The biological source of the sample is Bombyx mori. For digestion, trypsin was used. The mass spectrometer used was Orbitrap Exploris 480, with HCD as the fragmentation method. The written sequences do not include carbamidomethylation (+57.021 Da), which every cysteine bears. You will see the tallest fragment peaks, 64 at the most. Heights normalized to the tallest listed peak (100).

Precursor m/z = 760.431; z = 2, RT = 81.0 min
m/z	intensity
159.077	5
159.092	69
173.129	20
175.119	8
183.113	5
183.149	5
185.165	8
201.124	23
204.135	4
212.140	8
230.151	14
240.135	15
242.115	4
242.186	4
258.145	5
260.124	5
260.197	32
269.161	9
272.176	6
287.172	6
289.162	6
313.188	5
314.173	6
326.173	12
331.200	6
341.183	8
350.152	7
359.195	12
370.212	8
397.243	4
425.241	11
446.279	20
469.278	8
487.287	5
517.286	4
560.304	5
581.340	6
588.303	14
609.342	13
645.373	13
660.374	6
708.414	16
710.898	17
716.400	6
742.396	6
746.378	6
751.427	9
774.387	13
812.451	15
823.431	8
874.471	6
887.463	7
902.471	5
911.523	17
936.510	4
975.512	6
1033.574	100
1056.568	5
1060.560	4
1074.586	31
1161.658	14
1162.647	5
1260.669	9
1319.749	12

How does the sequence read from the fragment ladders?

The precursor at m/z 760.431, charge 2+, has a neutral mass of 1518.847 Da.

The y ladder begins at 19.018 (water plus a proton) and is read from the C-terminus:
y2 260.197: +241.179 = a gap (could be K + L/I, in either order)
y3 446.279: +186.082 = W
y4 609.342: +163.063 = Y
y5 708.414: +99.072 = V
y6 823.431: +115.017 = D
y7 936.510: +113.079 = L/I
y8 1033.574: +97.064 = P
y9 1161.658: +128.084 = K
The last y ion falls 358.20 short of MH+, which corresponds to an unread stretch

b ladder from the N-terminus, baseline proton = 1.007:
b2 201.124: +200.117 = a gap (could be L/I + S, or T + V, in either order)
b3 258.145: +57.021 = G
b4 359.195: +101.050 = T
b5 487.287: +128.092 = K
b? 812.451: +325.164 = an unread stretch
b? 911.523: +99.072 = V
b? 1074.586: +163.063 = Y
b? 1260.669: +186.083 = W
From the final b ion to the full peptide (MH+, water subtracted): 241.18 = a gap (could be K + L/I, in either order)

The steps fix [200.117]GTKPLDVYW[241.179], where a mass stands for residues that they leave open. L = Leu or Ile.

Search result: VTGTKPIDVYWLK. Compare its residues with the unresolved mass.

200.117 = VT (calculated 200.116)
241.179 = LK (calculated 241.179)
Its calculated mass is 1518.845 Da, and the precursor gives 1518.847.

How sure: firm, 99%
Fragment annotation:
m/z 1033.57: y8
m/z 159.09: immonium W
m/z 260.20: y2
m/z 1074.59: b10
m/z 201.12: b2
m/z 173.13: a2
m/z 446.28: y3
m/z 911.52: b9
m/z 710.90: y12^2+
m/z 708.41: y5
m/z 240.14: b3-H2O
m/z 812.45: b8
m/z 1161.66: y9
m/z 588.30: internal-PIDVY
m/z 230.15: a3
m/z 774.39: internal-PIDVYW
m/z 609.34: y4
m/z 326.17: internal-PID
m/z 1319.75: y11
m/z 359.20: b4
m/z 425.24: internal-PIDV
m/z 269.16: internal-GTK-H2O
m/z 1260.67: b11
m/z 751.43: parent-H2O^2+
m/z 469.28: b5-H2O
m/z 341.18: b4-H2O
m/z 823.43: y6
m/z 350.15: internal-YW
m/z 331.20: a4
m/z 660.37: y11^2+
m/z 581.34: y9^2+
m/z 287.17: internal-GTK
m/z 258.15: b3
m/z 1056.57: b10-H2O
m/z 159.08: internal-TG
m/z 183.11: b2-H2O
m/z 487.29: b5
m/z 260.12: internal-TGT
m/z 936.51: y7
m/z 517.29: y8^2+
m/z 242.12: internal-TGT-H2O
m/z 242.19: y2-H2O